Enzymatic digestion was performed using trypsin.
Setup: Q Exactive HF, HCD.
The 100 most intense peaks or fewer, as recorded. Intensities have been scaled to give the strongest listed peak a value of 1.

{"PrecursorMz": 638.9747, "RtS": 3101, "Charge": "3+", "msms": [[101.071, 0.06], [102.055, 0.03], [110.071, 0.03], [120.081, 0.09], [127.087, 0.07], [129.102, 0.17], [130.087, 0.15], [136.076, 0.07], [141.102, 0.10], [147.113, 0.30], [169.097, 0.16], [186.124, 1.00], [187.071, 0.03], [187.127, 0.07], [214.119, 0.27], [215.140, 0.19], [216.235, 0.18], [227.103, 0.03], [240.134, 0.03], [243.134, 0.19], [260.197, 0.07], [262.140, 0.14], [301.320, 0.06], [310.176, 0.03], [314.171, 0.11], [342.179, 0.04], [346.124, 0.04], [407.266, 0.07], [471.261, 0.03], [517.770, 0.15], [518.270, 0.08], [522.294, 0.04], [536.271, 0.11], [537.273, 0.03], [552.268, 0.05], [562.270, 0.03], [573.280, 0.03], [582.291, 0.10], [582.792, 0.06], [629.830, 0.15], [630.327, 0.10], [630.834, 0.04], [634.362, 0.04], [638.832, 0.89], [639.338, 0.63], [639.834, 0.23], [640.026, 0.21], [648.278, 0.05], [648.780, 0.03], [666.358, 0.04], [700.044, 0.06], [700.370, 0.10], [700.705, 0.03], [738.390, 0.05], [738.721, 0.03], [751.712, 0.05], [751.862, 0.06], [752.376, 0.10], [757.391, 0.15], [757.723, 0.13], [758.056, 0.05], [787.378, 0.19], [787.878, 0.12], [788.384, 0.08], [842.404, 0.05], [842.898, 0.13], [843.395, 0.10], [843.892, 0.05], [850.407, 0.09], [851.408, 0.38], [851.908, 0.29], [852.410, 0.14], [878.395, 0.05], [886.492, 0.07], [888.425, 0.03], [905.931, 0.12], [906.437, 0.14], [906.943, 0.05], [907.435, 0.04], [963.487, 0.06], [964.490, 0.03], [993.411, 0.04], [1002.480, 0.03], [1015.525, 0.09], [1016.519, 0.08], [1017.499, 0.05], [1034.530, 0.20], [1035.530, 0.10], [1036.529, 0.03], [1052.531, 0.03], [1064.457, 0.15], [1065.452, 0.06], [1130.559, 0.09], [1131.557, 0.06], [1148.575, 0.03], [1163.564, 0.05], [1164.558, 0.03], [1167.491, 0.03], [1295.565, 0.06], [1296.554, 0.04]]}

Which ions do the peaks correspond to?
101.071 is imm(Q); 102.055 is imm(E); 120.081 is imm(F); 129.102 is y1-H2O; 130.087 is y1-NH3; 136.076 is imm(Y); 147.113 is y1; 186.124 is a2; 187.127 is a2 isotope; 214.119 is b2; 260.197 is y2; 342.179 is b3; 346.124 is internal TED; 407.266 is y3; 522.294 is y4; 751.862 is y12 2+; 752.376 is y6; 787.378 is y13 2+; 787.878 is y13 2+ isotope; 788.384 is y13 2+ 2nd isotope; 842.404 is y14-H2O 2+; 842.898 is y14-NH3 2+; 843.395 is y14-NH3 2+ isotope; 843.892 is y14-NH3 2+ 2nd isotope; 851.408 is y14 2+; 851.908 is y14 2+ isotope; 852.410 is y14 2+ 2nd isotope; 1002.480 is y8

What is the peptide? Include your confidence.
NVQASRQESYTEDFIK, 0.90

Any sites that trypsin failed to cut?
Cleavage did not occur after R6; the total is 1.

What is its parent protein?
Small ribosomal subunit protein uS9m (Mrps9, Q9D7N3), residues 60 to 75.

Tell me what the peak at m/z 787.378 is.
m/z 787.378 represents y13 2+, namely the last 13 residues (ASRQESYTEDFIK), charge 2+.